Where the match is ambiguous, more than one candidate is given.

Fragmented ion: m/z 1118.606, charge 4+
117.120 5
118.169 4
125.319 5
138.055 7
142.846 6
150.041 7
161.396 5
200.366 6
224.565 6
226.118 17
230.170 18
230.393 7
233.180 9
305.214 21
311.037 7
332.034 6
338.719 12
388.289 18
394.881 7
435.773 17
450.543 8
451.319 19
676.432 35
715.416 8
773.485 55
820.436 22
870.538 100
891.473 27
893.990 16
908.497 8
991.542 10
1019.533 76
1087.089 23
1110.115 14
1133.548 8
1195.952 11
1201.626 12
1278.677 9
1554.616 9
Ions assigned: y1 (451.319) | y3 (676.432) | y3++ (338.719) | y4 (773.485) | y5 (870.538) | y5++ (435.773) | b4 (820.436) | b5 (891.473) | b6 (1019.533) | a6 (991.542) | internal QP (226.118) | tag ion (305.214)
Top candidate: [Acetyl]-TEK[TMTpro]DAQPQLEEADDDLDSK[TMTpro]LNYK[TMTpro]PPPQK[TMTpro] (probable, 90%)
Formula: C172[13C]28H320N40[15N]8O65 | Calculated mass: 4470.3912 Da | Intensity explained: 62% | Backbone bonds with an ion: 7 of 27 | Protein: Rho GDP-dissociation inhibitor 2 (Arhgdib, Q61599) | Position in protein: 2-29 | Neutral mass: 4470.395 Da | Order not shown by the fragments: T1-D4, P7-K23, P26-Q27

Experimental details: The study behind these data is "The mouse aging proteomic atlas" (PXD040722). The specimen is from Mus musculus. The sample: strain: C57BL/6J; genotype: wild type; mixed in run: ages 6, 15, 24 and 30 months. Proteins were digested with trypsin. Data acquired on Orbitrap Fusion Lumos.